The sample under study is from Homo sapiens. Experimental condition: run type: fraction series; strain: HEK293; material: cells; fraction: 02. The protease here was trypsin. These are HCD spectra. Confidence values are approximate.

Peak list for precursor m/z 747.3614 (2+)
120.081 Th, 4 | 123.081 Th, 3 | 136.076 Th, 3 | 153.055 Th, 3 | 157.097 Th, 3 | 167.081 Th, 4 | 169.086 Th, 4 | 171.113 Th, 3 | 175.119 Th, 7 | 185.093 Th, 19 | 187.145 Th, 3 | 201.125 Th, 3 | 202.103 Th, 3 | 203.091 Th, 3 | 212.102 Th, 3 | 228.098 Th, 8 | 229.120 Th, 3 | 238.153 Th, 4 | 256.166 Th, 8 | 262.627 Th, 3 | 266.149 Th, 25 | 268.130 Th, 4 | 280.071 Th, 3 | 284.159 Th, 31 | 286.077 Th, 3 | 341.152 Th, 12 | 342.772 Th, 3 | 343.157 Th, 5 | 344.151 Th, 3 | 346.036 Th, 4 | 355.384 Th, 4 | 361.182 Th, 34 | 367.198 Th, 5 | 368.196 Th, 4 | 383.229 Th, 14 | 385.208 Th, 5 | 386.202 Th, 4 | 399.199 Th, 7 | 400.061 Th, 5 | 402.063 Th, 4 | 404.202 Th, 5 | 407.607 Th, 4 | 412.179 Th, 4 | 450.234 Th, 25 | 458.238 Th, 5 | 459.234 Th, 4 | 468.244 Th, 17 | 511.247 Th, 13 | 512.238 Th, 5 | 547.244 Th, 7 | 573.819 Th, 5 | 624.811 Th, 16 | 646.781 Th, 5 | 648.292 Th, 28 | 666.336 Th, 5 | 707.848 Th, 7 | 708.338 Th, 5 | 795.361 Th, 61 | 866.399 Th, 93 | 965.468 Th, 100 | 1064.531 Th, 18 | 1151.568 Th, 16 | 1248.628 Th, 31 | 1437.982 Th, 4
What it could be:
#1 (carb)-TTPSVVAFTADGER [very high]
Modifications: carbamylation on the N-terminus; Monoisotopic mass: 1492.7158 Da; Backbone bonds with an ion: 10 of 13; Protein: Stress-70 protein, mitochondrial (HSPA9, P38646); Species: Homo sapiens
Ions assigned: 175.12 = y1+; 361.18 = y3+; 547.24 = y5+; 648.29 = y6+; 795.36 = y7+; 866.40 = y8+; 965.47 = y9+; 1064.53 = y10+; 1151.57 = y11+; 1248.63 = y12+; 624.81 = y12++; 343.16 = b3+; 344.15 = y3-NH3+; 666.34 = y13-H2O++; 228.10 = b2-H2O+; 412.18 = b4-H2O+; 511.25 = b5-H2O+; 157.10 = int(PS-CO); 167.08 = int(PS-H2O); 171.11 = int(VA); 185.09 = int(PS); 266.15 = int(PSV-H2O); 284.16 = int(PSV); 383.23 = int(PSVV); 385.21 = int(TPSV); 120.08 = F immonium